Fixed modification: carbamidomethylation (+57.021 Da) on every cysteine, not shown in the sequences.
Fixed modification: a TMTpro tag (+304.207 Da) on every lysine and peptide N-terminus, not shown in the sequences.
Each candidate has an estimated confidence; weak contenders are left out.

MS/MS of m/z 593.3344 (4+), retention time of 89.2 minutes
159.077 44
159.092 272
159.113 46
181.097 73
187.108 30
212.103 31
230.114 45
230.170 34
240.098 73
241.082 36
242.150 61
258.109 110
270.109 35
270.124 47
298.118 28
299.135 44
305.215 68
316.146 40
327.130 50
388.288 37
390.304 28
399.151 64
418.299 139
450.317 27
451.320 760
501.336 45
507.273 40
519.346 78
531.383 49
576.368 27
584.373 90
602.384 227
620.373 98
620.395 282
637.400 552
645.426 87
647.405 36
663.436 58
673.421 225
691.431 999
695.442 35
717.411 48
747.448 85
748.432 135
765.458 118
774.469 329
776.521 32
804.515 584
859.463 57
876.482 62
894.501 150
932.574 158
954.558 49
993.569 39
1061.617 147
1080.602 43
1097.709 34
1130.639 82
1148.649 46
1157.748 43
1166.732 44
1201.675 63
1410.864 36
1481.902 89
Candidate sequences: {"LTTALQESAASVEQWK": 0.99}
Chemical formula: C93[13C]14H174N22[15N]4O33
Calculated mass: 2369.3088 Da
Error: -0.1 ppm
Taxon: Rattus norvegicus
Ions assigned:
SA internal: 159.077
W immonium: 159.092
SV-CO internal: 159.113
SV internal: 187.108
SAA-H2O internal: 212.103
SAA internal: 230.114
QE-H2O internal: 240.098
LQ internal: 242.150
QE internal: 258.109
whole tag: 305.215
a1: 390.304
b1: 418.299
y1: 451.320
b2-H2O: 501.336
b2: 519.346
b3-H2O: 602.384
y2-NH3: 620.373
b3: 620.395
y2: 637.400
a4: 663.436
b4-H2O: 673.421
b4: 691.431
y3-H2O: 747.448
y3-NH3: 748.432
y3: 765.458
a5: 776.521
b5: 804.515
y4-H2O: 876.482
y4: 894.501
b6: 932.574
y5: 993.569
b7: 1061.617
y6: 1080.602
b8-H2O: 1130.639
b8: 1148.649
b9-H2O: 1201.675

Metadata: Species: Rattus norvegicus. Conditions of this sample: material: hippocampus; time: aged (70 weeks old at start); tmt mix: ethanol gavage and water gavage rats; fraction: 7. Digestion enzyme: trypsin. Mass spectrometer used: Q Exactive HF.